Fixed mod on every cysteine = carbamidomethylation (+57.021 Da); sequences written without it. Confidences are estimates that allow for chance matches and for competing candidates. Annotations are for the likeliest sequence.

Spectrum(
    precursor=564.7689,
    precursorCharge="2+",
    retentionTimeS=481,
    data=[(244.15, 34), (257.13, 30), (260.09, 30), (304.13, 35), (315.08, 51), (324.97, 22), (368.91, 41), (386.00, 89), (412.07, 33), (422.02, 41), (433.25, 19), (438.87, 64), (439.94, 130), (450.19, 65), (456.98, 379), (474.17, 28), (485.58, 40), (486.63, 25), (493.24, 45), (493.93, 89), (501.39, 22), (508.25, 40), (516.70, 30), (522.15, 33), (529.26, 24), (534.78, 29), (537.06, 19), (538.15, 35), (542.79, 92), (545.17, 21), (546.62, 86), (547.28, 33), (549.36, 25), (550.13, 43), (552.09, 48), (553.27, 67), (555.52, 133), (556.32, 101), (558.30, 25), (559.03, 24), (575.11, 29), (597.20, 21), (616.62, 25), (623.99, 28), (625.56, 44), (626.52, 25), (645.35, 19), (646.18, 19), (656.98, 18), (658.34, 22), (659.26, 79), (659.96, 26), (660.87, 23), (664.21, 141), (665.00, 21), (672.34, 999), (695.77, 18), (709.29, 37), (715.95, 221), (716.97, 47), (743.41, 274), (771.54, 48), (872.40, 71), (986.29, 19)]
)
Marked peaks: y2 +ER = 304.13, y3 +E = 433.25, y6 +PAA = 672.34, y7 +A = 743.41, y8 +E = 872.40, y9(2+) +N = 493.93, b3 +AAN = 257.13, b4 +E = 386.00, b5 +A = 456.98, y5-17 = 558.30, precursor-18(2+) = 555.52
Possible peptides:
- AANEAPAAEER [confident]
Intensity explained: 48%; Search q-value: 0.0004; Source protein: SSU ribosomal protein S1P (C8U37_10772, A0A2T5ILJ9); Organism: Trichococcus patagoniensis; Stretches of unproven order: P6-A8, E10-R11

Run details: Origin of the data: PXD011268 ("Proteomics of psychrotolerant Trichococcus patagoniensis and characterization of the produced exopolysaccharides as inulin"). The origin of the sample is Trichococcus patagoniensis. Digested with trypsin. The peptide ions were fragmented by CID; the mass spectrometer was LTQ Orbitrap. Fragment m/z values are accurate only to about 0.5.